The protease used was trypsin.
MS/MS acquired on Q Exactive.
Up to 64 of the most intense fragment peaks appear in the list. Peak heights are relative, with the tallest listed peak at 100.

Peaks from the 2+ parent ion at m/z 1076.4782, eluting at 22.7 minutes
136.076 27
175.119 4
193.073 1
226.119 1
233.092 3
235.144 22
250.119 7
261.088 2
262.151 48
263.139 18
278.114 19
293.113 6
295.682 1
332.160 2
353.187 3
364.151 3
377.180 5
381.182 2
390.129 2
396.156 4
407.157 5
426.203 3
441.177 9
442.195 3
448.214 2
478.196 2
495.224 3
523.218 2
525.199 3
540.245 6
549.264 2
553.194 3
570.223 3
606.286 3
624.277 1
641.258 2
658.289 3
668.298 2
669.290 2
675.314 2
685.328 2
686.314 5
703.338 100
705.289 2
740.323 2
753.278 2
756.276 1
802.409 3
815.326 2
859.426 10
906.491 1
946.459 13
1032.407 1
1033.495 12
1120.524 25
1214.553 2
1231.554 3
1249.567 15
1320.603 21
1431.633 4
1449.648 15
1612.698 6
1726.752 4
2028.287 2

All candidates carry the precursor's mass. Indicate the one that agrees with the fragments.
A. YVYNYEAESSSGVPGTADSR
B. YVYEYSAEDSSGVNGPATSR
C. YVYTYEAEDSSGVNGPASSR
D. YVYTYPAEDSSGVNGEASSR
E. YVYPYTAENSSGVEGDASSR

A, that is, YVYNYEAESSSGVPGTADSR.

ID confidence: 99%
Identified fragments: y7 at 703.338, y2 at 262.151, immonium Y at 136.076, y12 at 1120.524, a2 at 235.144, y14 at 1320.603, YN internal at 278.114, b2 at 263.139, y15 at 1449.648, y13 at 1249.567, y10 at 946.459, y11 at 1033.495, y9 at 859.426, YNY internal at 441.177, YN-CO internal at 250.119, b4 at 540.245, y16 at 1612.698, YE internal at 293.113, y7-NH3 at 686.314, NYE internal at 407.157, y3 at 377.180, y17 at 1726.752, y1 at 175.119, y8 at 802.409, YEA internal at 364.151, YNYE internal at 570.223, y13-H2O at 1231.554, b3 at 426.203, y6 at 606.286, PGTAD internal at 442.195, b4-NH3 at 523.218, b6-NH3 at 815.326, y4 at 448.214, y7-H2O at 685.328, y5 at 549.264, NYEA internal at 478.196